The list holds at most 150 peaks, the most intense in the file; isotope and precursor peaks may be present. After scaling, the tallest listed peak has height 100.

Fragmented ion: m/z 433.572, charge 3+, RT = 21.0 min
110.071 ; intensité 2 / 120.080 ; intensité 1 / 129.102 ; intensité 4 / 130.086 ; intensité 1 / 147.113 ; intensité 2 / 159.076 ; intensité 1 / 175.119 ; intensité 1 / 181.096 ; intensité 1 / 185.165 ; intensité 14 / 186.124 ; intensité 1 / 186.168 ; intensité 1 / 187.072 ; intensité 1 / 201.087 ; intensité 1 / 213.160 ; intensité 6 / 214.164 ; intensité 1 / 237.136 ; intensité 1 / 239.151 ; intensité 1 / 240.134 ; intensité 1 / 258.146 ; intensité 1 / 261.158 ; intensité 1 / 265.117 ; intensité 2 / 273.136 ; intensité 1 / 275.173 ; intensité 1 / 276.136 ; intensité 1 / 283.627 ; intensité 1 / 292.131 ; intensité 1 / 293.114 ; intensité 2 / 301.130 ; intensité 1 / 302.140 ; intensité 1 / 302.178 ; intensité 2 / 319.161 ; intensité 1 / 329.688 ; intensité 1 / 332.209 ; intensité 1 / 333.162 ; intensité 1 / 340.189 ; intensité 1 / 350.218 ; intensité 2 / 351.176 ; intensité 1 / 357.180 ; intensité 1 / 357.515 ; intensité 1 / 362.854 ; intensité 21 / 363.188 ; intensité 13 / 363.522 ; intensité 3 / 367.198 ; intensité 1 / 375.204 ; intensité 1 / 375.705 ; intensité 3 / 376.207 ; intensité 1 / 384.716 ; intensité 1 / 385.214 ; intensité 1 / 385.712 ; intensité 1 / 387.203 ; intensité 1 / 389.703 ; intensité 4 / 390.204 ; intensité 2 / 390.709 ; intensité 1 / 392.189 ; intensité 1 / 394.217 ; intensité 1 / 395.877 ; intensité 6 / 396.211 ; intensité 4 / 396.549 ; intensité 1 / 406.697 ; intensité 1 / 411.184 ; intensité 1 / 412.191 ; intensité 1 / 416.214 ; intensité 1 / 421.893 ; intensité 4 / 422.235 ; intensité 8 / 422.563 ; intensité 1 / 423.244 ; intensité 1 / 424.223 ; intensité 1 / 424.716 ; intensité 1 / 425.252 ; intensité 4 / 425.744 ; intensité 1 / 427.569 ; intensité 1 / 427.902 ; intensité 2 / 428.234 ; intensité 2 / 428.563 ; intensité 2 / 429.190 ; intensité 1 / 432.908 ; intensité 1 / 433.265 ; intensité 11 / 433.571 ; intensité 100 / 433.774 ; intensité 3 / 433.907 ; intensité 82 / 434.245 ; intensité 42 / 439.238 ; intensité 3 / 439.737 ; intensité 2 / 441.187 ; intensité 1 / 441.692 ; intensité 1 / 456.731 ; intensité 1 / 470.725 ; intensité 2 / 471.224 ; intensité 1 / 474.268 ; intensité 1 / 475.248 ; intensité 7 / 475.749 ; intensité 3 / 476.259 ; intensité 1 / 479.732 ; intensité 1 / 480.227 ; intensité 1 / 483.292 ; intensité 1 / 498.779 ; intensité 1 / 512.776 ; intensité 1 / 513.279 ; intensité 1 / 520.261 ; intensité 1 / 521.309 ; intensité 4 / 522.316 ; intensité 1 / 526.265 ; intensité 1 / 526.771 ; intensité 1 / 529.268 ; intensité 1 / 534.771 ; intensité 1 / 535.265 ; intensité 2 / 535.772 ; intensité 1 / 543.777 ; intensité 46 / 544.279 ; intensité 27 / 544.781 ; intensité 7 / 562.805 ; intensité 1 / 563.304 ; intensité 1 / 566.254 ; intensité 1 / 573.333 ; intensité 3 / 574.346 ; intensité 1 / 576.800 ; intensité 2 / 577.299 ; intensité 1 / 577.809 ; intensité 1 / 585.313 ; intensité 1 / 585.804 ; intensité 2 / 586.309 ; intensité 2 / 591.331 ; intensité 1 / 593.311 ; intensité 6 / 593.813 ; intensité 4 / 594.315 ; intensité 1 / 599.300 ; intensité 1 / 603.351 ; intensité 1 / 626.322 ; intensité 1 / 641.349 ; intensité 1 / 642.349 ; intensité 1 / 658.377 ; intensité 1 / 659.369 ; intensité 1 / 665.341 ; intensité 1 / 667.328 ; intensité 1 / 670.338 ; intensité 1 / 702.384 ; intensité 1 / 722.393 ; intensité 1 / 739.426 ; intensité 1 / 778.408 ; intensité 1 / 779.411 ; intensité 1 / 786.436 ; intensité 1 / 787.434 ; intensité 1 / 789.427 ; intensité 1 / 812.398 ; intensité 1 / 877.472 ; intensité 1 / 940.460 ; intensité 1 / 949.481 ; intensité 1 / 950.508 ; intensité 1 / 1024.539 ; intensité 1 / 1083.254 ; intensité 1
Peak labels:
y1	147.113
y2	275.173
y3	422.235
y4	521.309
y4²⁺	261.158
y5²⁺	329.688
y7	949.481
y7²⁺	475.248
y8²⁺	543.777
y8³⁺	362.854
y9²⁺	593.311
y9³⁺	395.877
b2	213.160
b3	350.218
b4	513.279
b6	778.408
b6²⁺	389.703
b7	877.472
b7²⁺	439.238
b8	1024.539
b8²⁺	512.776
b9²⁺	576.800
y1-H2O	129.102
y1-NH3	130.086
y2-NH3	258.146
y8-NH3²⁺	535.265
b3-H2O	332.209
a2	185.165
precursor-H2O³⁺	427.569
precursor-NH3³⁺	427.902
precursor³⁺	433.571
int VH	237.136
int HY-CO	273.136
int FQ	276.136
int YQ	292.131
int HY	301.130
int VFQ	375.204
int HYQ	429.190
imm H	110.071
imm F	120.080
a2 isotope	186.168
b2 isotope	214.164
y8³⁺ isotope	363.188
y8³⁺ 2nd isotope	363.522
b6²⁺ isotope	390.204
b6²⁺ 2nd isotope	390.709
y9³⁺ isotope	396.211
y9³⁺ 2nd isotope	396.549
precursor-NH3³⁺ isotope	428.234
precursor³⁺ isotope	433.907
precursor³⁺ 2nd isotope	434.245
b7²⁺ isotope	439.737
y7²⁺ isotope	475.749
y4 isotope	522.316
y8²⁺ isotope	544.279
y8²⁺ 2nd isotope	544.781
b9²⁺ isotope	577.299
y9²⁺ isotope	593.813
y9²⁺ 2nd isotope	594.315
b6 isotope	779.411
Sequence: LVHYQHVFQK
ID confidence: confident, 99%
Close rivals: none found
Modifications: none
Calculated mass: 1297.6931 Da
Bond coverage: 9 of 9

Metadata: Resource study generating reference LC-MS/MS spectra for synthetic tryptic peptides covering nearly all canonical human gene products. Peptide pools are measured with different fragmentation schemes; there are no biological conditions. Conditions of this sample: run type: standard. The peptide ions were fragmented by HCD. The peptides are synthetic standards.